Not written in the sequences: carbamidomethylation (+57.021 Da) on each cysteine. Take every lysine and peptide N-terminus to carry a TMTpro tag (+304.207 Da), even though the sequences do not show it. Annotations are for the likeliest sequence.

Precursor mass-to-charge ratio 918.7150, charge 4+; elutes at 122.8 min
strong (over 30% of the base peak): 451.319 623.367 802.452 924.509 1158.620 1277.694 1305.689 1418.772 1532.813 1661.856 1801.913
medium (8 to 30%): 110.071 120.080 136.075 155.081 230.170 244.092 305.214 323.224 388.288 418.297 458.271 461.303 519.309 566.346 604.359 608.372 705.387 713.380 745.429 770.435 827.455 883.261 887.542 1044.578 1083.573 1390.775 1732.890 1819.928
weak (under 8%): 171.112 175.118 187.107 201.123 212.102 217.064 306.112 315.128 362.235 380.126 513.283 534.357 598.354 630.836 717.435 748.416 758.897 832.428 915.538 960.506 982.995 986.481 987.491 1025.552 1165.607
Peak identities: 110.071 imm. H, 120.080 imm. F, 136.075 imm. Y, 155.081 internal-PG, 171.112 internal-GI, 201.123 internal-SI, 244.092 internal-EN, 305.214 whole tag, 306.112 internal-GM(ox)T, 315.128 internal-NEA, 362.235 b1, 451.319 y1, 458.271 b6^2, 461.303 b2, 513.283 y7^2, 566.346 y2, 608.372 b3, 623.367 y3, 717.435 a4, 745.429 b4, 770.435 y4, 802.452 b5, 827.455 y5, 887.542 a6, 915.538 b6, 924.509 y6, 982.995 b15-18^2, 1025.552 y7, 1044.578 b7, 1158.620 b8, 1277.694 a9, 1305.689 b9, 1390.775 a10, 1418.772 b10, 1532.813 b11, 1661.856 b12, 1732.890 b13, 1801.913 b14-18, 1819.928 b14
Top hit: GVFHGIENFINEASYM(ox)SILGM(ox)TPGFGDK [almost certain]
Modified residues: oxidation on M16 and oxidation on M21 | Monoisotopic mass: 3670.8297 Da | Mass error: +0.3 ppm | Matched intensity: 83% | Bonds covered: 21 of 27 | Taxon: Mus musculus | Measured neutral mass: 3670.831 Da

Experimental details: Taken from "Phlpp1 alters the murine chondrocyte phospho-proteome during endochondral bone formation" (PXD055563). Organism(s): Mus musculus. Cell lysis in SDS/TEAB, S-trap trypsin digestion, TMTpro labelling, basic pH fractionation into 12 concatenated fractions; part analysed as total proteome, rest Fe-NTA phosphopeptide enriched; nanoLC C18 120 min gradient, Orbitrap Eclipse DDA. Experimental condition: material: chondrocytes; extract: total protein (unenriched); fraction: 03. Enzyme: trypsin.